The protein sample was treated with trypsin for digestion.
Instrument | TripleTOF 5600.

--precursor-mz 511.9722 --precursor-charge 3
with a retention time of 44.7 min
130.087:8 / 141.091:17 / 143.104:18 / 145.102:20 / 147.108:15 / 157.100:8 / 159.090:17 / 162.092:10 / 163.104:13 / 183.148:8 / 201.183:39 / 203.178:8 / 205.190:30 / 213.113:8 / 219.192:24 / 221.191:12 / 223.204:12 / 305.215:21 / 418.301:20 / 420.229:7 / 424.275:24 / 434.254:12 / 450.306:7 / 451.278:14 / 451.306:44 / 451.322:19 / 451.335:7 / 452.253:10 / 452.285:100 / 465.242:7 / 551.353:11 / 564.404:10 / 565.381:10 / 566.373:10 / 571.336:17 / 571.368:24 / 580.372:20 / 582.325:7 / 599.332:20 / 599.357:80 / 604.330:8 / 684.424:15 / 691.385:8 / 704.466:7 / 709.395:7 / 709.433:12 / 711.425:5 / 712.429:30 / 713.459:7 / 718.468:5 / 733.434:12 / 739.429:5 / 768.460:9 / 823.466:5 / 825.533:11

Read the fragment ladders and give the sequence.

The precursor sits at m/z 511.9722 with charge 3+, so the neutral mass is 1532.895 Da.

The y ions, taken from the C-terminus, build up from water plus a proton (19.018):
y1 451.322: +432.304 = K(+304.21)
y2 580.372: +129.050 = E
y3 709.395: +129.023 = E
The whole peptide (MH+) lies 824.51 above the last y ion, matching a gap, not read here

b ladder (N-terminus first), start = proton (1.007):
b1 452.285: +451.278 = F with the terminal +304.21
b2 599.357: +147.072 = F
b3 712.429: +113.072 = L/I

Across the two ladders, b 712.429 to the complement of y 709.395: 113.09 = L/I

The peptide in the match is (itraq8)-FFLIEEK(itraq8), at 1532.906 Da by calculation. The mass differences alone cannot distinguish L from I.

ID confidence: secure, 98%
Ions assigned:
305.215,tag ion
451.322,y1
452.285,b1
571.368,a2
580.372,y2
599.357,b2
691.385,y3-H2O
709.395,y3
712.429,b3
825.533,b4